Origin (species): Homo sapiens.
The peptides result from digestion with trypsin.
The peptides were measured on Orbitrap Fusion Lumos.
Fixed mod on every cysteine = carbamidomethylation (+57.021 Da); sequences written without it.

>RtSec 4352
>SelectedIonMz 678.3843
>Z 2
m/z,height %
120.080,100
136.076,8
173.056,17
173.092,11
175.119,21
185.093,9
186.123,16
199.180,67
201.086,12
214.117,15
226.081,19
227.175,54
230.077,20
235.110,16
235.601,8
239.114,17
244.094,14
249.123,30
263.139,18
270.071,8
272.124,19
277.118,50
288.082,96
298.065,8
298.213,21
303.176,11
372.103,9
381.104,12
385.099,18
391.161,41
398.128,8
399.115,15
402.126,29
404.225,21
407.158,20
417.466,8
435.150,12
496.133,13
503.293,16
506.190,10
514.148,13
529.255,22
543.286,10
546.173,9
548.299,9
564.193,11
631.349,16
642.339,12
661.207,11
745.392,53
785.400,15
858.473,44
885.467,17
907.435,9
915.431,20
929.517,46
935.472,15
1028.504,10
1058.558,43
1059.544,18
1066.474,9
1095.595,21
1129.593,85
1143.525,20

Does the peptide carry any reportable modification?
None to report.

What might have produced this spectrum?
1. LLAEALNQVTQR, 0.99

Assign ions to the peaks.
175.119,y1
199.180,a2
227.175,b2
272.124,internal AEA
298.213,b3
303.176,y2
404.225,y3
503.293,y4
631.349,y5
745.392,y6
858.473,y7
929.517,y8
1058.558,y9
1129.593,y10

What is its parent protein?
Protein kinase C delta type (PRKCD, Q05655), residues 286 to 297.

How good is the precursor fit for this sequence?
The theoretical value, m/z 678.3857, yields a relative error of -2.1 ppm.

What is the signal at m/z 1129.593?
m/z 1129.593 represents y10, namely the last 10 residues (AEALNQVTQR), charge 1+.

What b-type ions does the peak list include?
b2 and b3.